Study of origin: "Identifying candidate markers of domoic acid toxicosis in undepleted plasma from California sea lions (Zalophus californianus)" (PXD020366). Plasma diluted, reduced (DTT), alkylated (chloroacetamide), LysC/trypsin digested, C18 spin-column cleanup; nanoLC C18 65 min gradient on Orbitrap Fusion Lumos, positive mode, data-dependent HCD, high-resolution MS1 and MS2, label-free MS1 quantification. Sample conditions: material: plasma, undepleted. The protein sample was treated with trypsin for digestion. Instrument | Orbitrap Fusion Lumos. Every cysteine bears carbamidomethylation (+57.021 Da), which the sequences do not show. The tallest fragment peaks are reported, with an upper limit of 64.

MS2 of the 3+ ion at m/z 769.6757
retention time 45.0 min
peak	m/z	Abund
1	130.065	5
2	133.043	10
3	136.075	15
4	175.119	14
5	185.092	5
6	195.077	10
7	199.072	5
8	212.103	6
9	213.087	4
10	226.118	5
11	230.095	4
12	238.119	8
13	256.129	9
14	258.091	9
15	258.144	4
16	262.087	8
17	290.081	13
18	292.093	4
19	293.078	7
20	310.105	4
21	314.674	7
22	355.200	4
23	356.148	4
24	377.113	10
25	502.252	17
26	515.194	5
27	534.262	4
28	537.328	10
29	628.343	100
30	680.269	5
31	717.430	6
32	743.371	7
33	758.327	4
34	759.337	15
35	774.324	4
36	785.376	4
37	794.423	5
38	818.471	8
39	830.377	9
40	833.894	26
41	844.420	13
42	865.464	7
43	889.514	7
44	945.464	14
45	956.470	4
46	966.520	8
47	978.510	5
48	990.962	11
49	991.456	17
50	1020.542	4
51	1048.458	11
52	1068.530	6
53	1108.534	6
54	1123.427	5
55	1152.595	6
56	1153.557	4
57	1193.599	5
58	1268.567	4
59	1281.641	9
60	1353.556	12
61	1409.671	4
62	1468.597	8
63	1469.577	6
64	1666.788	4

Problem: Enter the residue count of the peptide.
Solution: 19 residues in total.

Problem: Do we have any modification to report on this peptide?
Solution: None.

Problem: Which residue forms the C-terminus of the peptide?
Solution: That is arginine (R).

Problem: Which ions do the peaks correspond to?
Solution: y1 +R at 175.12, y5 at 628.34, y5^2 at 314.67, y6 +D at 743.37, y7 +T at 844.42, y8 +T at 945.46, y9 +Y at 1108.53, y10 +C at 1268.57, y16^2 at 990.96, y17^2 +D at 1048.46, b2 +NP at 212.10, b2-NH3 at 195.08, b3-NH3 at 310.11, b13-NH3^2 at 774.32, Imm-C(cam) at 133.04, Imm-Y at 136.08, y16^2 13C at 991.46

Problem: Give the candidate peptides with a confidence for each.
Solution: NPDGSERPWCYTTDPQVER (confident)

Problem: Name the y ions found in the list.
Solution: y1, y5, y6, y7, y8, y9, y10, y16 and y17.

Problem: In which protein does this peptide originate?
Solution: Hepatocyte growth factor-like protein (MST1, A0A6J2C5Y5), residues 325 to 343.

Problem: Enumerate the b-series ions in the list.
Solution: b2.